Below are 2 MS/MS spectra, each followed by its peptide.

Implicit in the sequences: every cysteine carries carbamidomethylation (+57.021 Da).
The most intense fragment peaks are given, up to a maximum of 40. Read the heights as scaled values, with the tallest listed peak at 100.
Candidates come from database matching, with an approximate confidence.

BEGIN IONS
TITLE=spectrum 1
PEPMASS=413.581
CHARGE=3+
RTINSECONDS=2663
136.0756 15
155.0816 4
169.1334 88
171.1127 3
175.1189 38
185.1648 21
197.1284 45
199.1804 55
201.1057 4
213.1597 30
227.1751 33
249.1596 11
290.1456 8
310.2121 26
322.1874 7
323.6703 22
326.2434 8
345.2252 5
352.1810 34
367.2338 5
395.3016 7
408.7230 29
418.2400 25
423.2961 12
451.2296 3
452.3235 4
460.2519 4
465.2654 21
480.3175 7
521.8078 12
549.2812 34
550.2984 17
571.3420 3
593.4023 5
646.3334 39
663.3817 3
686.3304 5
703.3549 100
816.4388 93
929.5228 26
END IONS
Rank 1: PVIILGPMKDR
Assignment confidence: near certain
Calculated monoisotopic mass: 1237.7217 Da
Intensity explained: 91%
Bonds covered: 10 of 10
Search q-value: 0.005
Assignments: int. GP (155.0816); a2 (169.1334); int. LG (171.1127); y1 (175.1189); int. VI-CO (185.1648); b2 (197.1284); int. II-CO (199.1804); int. VI (213.1597); int. II (227.1751); y2 (290.1456); b3 (310.2121); y5 2+ (323.6703); int. VII (326.2434); y6 2+ (352.1810); a4 (395.3016); y7 2+ (408.7230); y3 (418.2400); b4 (423.2961); y8 2+ (465.2654); y9 2+ (521.8078); y4 (549.2812); y10 2+ (571.3420); b6 (593.4023); y5 (646.3334); y6-NH3 (686.3304); y6 (703.3549); y7 (816.4388); y8 (929.5228)

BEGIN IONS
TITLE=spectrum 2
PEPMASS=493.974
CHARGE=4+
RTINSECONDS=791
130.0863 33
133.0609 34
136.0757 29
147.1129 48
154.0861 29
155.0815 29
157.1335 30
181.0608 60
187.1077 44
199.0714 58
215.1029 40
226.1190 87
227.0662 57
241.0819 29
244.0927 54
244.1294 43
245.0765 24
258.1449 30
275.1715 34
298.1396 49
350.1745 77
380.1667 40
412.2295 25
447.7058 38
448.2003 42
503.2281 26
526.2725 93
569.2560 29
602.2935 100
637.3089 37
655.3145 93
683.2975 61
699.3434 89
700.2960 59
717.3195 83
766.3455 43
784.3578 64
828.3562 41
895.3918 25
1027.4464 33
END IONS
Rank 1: EDVDKMQVDQEEGGHQK isolated at M+1
Assignment confidence: near certain
Calculated monoisotopic mass: 1970.8640 Da
Intensity explained: 56%
Bonds covered: 8 of 16
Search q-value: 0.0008
Assignments: y1-NH3 (130.0863); y1 (147.1129); int. DV-CO (187.1077); int. DV (215.1029); b2-H2O (227.0662); int. DQ (244.0927); int. DK (244.1294); b2 (245.0765); y2-NH3 (258.1449); y2 (275.1715); int. GGHQ (380.1667); y3 (412.2295); y8-H2O 2+ (447.7058); y8-NH3 2+ (448.2003); int. DKMQ (503.2281); y5 (526.2725); b5-H2O (569.2560); y6-H2O (637.3089); y6 (655.3145); b6-H2O (700.2960); y7-H2O (766.3455); y7 (784.3578); b7-H2O (828.3562); y8-NH3 (895.3918); y9 (1027.4464)

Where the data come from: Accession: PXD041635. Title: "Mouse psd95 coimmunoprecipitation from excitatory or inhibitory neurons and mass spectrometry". The sample material stems from Mus musculus. The study identifies PSD95-associated proteins in excitatory versus inhibitory neurons of mouse brain. A Cre-dependent PSD95-GFP knock-in was expressed in CaMKII-positive excitatory or vGAT-positive inhibitory neurons, and PSD95 complexes were pulled down with a GFP nanobody for proteomic analysis. Protease for the digest: trypsin. The instrument was LTQ, and the fragmentation method was HCD.